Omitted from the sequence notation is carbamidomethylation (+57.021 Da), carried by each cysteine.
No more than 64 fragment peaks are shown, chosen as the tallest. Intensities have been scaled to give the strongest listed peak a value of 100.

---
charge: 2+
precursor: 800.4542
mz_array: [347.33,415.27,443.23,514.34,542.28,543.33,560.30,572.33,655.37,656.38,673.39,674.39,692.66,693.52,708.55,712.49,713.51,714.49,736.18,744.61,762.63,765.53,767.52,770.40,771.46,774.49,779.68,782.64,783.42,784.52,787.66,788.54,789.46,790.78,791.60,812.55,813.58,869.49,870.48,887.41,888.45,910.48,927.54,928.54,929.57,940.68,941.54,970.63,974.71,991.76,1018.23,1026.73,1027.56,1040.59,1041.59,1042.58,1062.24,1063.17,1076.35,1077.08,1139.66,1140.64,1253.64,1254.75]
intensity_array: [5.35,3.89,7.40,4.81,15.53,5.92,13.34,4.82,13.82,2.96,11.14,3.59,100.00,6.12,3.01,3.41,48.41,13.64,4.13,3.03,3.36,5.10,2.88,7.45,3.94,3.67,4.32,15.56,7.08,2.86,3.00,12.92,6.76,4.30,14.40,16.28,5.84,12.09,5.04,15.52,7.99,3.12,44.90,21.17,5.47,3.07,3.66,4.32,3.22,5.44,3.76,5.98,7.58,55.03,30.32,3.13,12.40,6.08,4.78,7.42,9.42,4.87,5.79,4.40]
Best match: ESPFVLDVPLGVISK
Confidence in the match: firm
Chemical formula: C75H122N16O22
Theoretical neutral mass: 1598.8920 Da
Precursor mass error: +1.2 ppm
Bond coverage: 7 of 14
Precursor neutral mass: 1598.894 Da
Peaks accounted for: 692.66 [y13++]; 1040.59 [y10]; 713.51 [y7]; 927.54 [y9]; 1041.59 [y10 isotope]; 928.54 [y9 isotope]; 812.55 [y8]; 542.28 [b5-H2O]; 887.41 [b8]; 791.60 [p-H2O++]; 655.37 [b6-H2O]; 714.49 [y7 isotope]; 560.30 [b5]; 788.54 [b7]; 869.49 [b8-H2O]; 673.39 [b6]; 1139.66 [y11]; 888.45 [b8 isotope]; 770.40 [b7-H2O]; 443.23 [b4-H2O]; 789.46 [b7 isotope]; 543.33 [b5-H2O isotope]; 813.58 [y8 isotope]; 1253.64 [b12]; 347.33 [y3]; 870.48 [b8-H2O isotope]; 1140.64 [y11 isotope]; 1254.75 [b12 isotope]; 771.46 [b7-H2O isotope]; 674.39 [b6 isotope]; 910.48 [y9-NH3]

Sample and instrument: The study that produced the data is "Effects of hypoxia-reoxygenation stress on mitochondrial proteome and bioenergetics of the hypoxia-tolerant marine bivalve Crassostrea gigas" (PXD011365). The sample material stems from Magallana gigas. Conditions of this sample: material: gill mitochondria; extract: phosphoprotein-enriched mitochondrial proteins. Protease for the digest: trypsin. Fragments were measured at unit resolution, so match them within 0.5 m/z.